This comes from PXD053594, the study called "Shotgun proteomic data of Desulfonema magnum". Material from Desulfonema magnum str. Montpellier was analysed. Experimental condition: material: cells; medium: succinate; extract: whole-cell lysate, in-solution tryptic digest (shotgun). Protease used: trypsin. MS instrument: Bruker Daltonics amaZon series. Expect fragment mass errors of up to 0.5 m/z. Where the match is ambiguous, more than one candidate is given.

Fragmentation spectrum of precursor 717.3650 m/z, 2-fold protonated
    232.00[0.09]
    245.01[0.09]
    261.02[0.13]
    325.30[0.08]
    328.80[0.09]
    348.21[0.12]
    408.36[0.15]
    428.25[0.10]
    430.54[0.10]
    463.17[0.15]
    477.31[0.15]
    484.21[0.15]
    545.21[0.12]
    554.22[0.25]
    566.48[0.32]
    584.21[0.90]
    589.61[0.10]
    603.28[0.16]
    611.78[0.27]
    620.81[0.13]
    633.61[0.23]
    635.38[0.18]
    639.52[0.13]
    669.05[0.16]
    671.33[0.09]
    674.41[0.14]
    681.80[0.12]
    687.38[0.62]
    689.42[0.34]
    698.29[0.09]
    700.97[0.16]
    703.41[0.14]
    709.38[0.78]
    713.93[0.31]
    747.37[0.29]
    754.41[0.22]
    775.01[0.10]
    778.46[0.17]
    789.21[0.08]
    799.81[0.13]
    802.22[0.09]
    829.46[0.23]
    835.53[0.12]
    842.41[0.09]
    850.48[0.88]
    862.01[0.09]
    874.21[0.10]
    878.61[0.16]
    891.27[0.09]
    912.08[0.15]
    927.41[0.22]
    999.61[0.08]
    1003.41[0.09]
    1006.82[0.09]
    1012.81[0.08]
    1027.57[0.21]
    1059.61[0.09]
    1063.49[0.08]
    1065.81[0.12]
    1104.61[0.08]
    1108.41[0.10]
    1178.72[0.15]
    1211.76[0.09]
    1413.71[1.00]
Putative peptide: GVVDGGVYPIESNK
Confidence in the match: almost certain, 99%
Chemical formula: C63H100N16O22
Monoisotopic mass: 1432.7198 Da
Explained intensity: 27%
Bond coverage: 8 of 13
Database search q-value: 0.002
Protein's organism: Desulfonema magnum
Order taken from the database: G1-V2, G6-V7, P9-I10, S12-K14
Interpreted peaks: 348.21 y3, 477.31 y4, 687.38 y6, 850.48 y7, 1063.49 y10, 1178.72 y11, 639.52 y12^2, 428.25 b5, 584.21 b7, 747.37 b8